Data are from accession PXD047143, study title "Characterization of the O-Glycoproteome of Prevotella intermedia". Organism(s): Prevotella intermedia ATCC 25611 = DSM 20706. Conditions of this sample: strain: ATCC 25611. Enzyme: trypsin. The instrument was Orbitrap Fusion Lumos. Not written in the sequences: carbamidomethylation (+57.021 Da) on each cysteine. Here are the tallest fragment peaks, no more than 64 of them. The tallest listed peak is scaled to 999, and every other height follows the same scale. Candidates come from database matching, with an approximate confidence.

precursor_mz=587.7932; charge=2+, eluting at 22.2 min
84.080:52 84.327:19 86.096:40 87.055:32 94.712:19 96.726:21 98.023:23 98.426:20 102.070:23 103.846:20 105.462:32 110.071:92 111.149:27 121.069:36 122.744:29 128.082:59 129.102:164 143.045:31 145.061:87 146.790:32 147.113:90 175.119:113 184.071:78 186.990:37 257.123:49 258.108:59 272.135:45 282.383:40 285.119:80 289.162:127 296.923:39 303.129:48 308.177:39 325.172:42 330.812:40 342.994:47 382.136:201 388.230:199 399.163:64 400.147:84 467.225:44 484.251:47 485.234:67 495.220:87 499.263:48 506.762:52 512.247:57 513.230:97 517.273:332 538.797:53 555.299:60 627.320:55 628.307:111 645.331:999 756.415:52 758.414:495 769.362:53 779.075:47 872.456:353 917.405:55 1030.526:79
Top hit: GSGTNIQEVNR
Certainty: confident
Theoretical neutral mass: 1173.5738 Da
Matched intensity: 68%
Bonds covered: 8 of 10
Fragment ions:
86.096 → imm(L/I)
87.055 → imm(N)
145.061 → b2
175.119 → y1
184.071 → b3-H2O
258.108 → internal QE
272.135 → y2-NH3
285.119 → b4-H2O
289.162 → y2
303.129 → b4
388.230 → y3
399.163 → b5-H2O
400.147 → b5-NH3
485.234 → internal NIQE
499.263 → y4-H2O
506.762 → y9-H2O++
512.247 → b6-H2O
513.230 → b6-NH3
517.273 → y4
627.320 → y5-H2O
628.307 → y5-NH3
645.331 → y5
758.414 → y6
872.456 → y7
1030.526 → y9